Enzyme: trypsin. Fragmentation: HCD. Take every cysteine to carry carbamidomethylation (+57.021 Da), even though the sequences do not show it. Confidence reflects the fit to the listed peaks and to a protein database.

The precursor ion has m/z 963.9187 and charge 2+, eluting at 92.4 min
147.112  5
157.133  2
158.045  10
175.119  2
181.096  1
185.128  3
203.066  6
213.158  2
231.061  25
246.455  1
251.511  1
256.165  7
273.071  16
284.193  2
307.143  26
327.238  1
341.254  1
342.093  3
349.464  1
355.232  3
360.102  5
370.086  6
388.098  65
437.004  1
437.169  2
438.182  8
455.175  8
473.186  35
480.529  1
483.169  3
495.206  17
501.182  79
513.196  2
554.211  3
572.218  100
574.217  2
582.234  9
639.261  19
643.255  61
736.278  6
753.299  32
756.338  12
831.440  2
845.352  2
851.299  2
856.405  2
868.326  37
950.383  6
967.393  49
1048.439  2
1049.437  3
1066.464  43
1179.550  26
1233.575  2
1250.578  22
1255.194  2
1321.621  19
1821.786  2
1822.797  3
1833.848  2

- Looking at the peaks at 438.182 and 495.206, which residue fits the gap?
  The observed gap, 57.024, agrees with the residue mass of glycine (G), 57.021.

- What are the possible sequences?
  M(ox)DDDIAALVVDNGSGMCK
Estimated confidence: highly likely, 90%
Not ruled out: nothing close

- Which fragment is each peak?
  967.393 y9
1066.464 y10
868.326 y8
753.299 y7
307.143 y2
1179.550 y11
231.061 internal DD
1250.578 y12
639.261 y6
1321.621 y13
495.206 y4
582.234 y5
438.182 y3
256.165 internal IAA
203.066 internal DD-CO
736.278 y7-NH3
147.112 y1
1049.437 y10-NH3
355.232 internal AALV
185.128 internal IA
157.133 internal IA-CO
851.299 y8-NH3
213.158 internal LV

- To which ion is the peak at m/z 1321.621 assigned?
  The peak at m/z 1321.621 is the ion y13, which here means the last 13 residues (AALVVDNGSGMCK), charge 1+.

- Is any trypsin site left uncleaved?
  No, none.